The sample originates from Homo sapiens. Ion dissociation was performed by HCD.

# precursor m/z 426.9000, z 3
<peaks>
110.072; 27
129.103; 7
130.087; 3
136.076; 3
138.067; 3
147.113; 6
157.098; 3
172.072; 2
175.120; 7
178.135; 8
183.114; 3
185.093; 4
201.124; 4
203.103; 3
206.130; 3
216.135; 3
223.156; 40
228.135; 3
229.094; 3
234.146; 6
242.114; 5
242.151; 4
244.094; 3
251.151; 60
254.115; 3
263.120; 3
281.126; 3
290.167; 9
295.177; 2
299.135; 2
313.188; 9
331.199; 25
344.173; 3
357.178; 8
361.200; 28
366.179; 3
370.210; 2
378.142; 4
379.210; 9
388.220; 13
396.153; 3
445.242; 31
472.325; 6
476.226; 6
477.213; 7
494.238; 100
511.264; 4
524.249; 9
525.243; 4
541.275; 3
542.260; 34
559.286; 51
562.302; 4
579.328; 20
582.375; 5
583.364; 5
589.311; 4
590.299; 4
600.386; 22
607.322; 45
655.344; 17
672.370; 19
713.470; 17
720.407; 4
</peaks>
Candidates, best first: {"HIQDILNGGPSK": "99%"}
Mods: none
Formula: C55H91N17O18
Error: +4.2 ppm
Backbone bonds with an ion: 10 of 11
Protein match: Uridine-cytidine kinase 2 (UCK2, Q9BZX2)
Protein positions: 224-235
Observed mass: 1277.678 Da
Residues the ladder does not order: H1-I2
Labelled peaks: 110.072 = immonium H; 129.103 = y(1)-H2O; 130.087 = y(1)-NH3; 147.113 = y(1); 157.098 = y(3)-H2O^2+; 172.072 = int NG; 185.093 = int PS; 216.135 = y(2)-H2O; 223.156 = a(2); 228.135 = int LN; 229.094 = int NGG; 234.146 = y(2); 242.114 = int GPS; 242.151 = int IQ; 244.094 = int QD; 251.151 = b(2); 299.135 = int GGPS; 313.188 = y(3)-H2O; 331.199 = y(3); 357.178 = int IQD; 361.200 = b(3)-H2O; 370.210 = y(4)-H2O; 379.210 = b(3); 388.220 = y(4); 445.242 = y(5); 476.226 = b(4)-H2O; 477.213 = b(4)-NH3; 494.238 = b(4); 541.275 = y(6)-H2O; 542.260 = y(6)-NH3; 559.286 = y(6); 579.328 = a(5); 589.311 = b(5)-H2O; 590.299 = b(5)-NH3; 607.322 = b(5); 655.344 = y(7)-NH3; 672.370 = y(7); 720.407 = b(6)